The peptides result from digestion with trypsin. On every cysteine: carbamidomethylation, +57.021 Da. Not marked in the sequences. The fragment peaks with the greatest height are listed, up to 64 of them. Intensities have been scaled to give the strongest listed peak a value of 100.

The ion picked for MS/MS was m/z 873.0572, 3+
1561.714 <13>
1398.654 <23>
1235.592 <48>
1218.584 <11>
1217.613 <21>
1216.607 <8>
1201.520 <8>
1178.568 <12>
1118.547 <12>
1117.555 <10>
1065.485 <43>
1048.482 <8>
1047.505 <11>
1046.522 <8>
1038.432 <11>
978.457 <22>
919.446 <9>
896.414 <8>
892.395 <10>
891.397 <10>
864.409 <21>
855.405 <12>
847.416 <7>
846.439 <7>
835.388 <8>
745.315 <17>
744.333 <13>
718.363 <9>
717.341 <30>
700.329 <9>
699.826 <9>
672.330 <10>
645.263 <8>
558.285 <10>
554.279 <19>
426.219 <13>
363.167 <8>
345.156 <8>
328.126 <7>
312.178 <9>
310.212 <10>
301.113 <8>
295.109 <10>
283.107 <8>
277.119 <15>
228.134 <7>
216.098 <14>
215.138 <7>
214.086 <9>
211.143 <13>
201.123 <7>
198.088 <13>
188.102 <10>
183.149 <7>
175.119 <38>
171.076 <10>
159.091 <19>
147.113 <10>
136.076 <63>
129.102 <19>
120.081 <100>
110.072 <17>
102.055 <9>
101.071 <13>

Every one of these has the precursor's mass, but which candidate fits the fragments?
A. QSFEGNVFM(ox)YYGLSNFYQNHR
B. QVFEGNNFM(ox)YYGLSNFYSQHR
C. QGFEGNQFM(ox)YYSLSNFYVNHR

Option A.

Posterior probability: 99%
Peaks accounted for: imm. F 120.081, imm. Y 136.076, y10 1235.592, y8 1065.485, y1 175.119, y5 717.341, y11 1398.654, y7 978.457, y6 864.409, y4 554.279, b7-17 745.315, imm. H 110.072, int(FE) 277.119, b2 216.098, a1 101.071, b2-18 198.088, b7-18 744.333, y3 426.219, y12 1561.714, y9 1178.568, b9-18 1038.432, b8-18 13C 892.395, b8-18 891.397, a2 188.102, int(FM(ox)) 295.109, y11^2 13C 700.329, y2 312.178, y11^2 699.826, imm. E 102.055, int(EGN) 301.113, b6-18 645.263, b3 363.167, b3-18 345.156, int(LS) 201.123